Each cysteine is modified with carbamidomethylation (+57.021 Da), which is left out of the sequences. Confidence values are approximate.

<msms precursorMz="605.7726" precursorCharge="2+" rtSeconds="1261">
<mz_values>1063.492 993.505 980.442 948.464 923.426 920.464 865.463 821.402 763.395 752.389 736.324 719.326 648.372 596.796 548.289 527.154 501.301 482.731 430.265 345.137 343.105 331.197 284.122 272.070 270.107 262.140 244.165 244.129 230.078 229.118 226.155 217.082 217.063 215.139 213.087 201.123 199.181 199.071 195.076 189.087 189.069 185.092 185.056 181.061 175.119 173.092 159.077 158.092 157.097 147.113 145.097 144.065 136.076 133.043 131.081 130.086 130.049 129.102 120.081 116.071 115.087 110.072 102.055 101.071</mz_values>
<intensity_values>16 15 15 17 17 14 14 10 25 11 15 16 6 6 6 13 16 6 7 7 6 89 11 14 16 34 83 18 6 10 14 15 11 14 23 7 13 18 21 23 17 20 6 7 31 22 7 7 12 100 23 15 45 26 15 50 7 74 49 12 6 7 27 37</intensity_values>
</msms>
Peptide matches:
#1 [Acetyl]-STGCDFAVSPK | firm, 99%
Modifications: acetylation on the N-terminus
Elemental formula: C51H79N13O19S
Theoretical neutral mass: 1209.5336 Da
Mass error: -2.4 ppm
Protein: Succinyl-CoA:3-ketoacid coenzyme A transferase 1, mitochondrial (OXCT1, P55809)
Species: Homo sapiens
Assignments: 102.055 a1, 120.081 imm F, 129.102 y1-H2O, 130.049 b1, 130.086 y1-NH3, 131.081 int. TG-CO, 133.043 imm C(cam), 147.113 y1, 157.097 int. SP-CO, 159.077 int. TG, 185.092 int. SP, 213.087 b2-H2O, 226.155 y2-H2O, 244.165 y2, 270.107 b3-H2O, 331.197 y3, 430.265 y4, 501.301 y5, 648.372 y6, 763.395 y7, 923.426 y8, 980.442 y9, 1063.492 y10-H2O

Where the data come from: Taxon: Homo sapiens. Recorded for this sample: run type: fraction series; material: post-mortem brain tissue; clinical group: dementia; fraction: ERLIC fraction 11. The proteins underwent trypsin digestion. Ions fragmented via HCD.